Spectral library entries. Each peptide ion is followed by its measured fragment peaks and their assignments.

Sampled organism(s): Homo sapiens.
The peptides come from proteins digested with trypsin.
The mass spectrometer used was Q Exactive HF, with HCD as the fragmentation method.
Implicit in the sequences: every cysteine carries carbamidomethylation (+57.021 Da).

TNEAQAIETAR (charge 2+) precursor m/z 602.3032
129.066 166
129.102 100
130.086 30
136.075 29
144.076 21
147.113 36
150.581 27
150.587 29
155.081 34 internal TA-H2O
157.108 23 y1-H2O
158.092 53 y1-NH3
159.091 20
171.076 124
172.072 86
173.092 49 internal TA
175.119 381 y1
181.061 99
183.076 50 internal EA-H2O
188.103 72 a2
198.087 72 b2-H2O
199.071 223 b2-NH3
200.103 64 internal AQ
201.087 31 internal EA
205.414 45
205.428 71
210.024 31
216.098 976 b2
226.082 69 internal NE-H2O
229.130 69 y2-NH3
242.149 27
244.093 133 internal NE
246.155 62 y2
258.124 108
280.092 21
297.119 42 internal NEA-H2O
298.103 32
300.118 35
304.017 82
309.118 23
310.103 33
311.135 107 internal EAQ-H2O
313.187 20 internal QAI
315.130 85 internal NEA
317.145 44 a3
325.113 27
327.130 98 b3-H2O
328.114 309 b3-NH3
328.197 55
329.144 31 internal EAQ
330.176 25 y3-NH3
345.116 22
345.140 414 b3
347.203 246 y3
353.145 75
355.124 25
357.190 58
371.156 176
381.138 65
382.171 52
385.710 54 y7-H2O 2+
398.166 32 b4-H2O
399.150 183 b4-NH3
400.182 22 internal EAQA
416.177 137 b4
433.203 21
443.186 21 internal NEAQ
458.234 20 y4-H2O
476.208 27
476.246 435 y4
501.276 31
509.198 44
510.179 20
527.209 42 b5-NH3
544.236 22 b5
568.286 24
572.309 20 y5-NH3
580.236 23
584.348 44
585.314 85
589.330 473 y5
593.790 22 parent-NH3 2+
598.243 39 b6-NH3
615.268 33 b6
660.367 999 y6
675.337 33
770.416 96 y7-H2O
771.400 265 y7-NH3
788.425 803 y7
824.420 38
842.430 52 y8-NH3
859.370 31
859.463 942 y8
970.495 74 y9-H2O
971.473 49 y9-NH3
988.388 21
988.505 684 y9
1095.498 22
1102.536 33
1113.520 119
1114.503 28
Confidence: 99%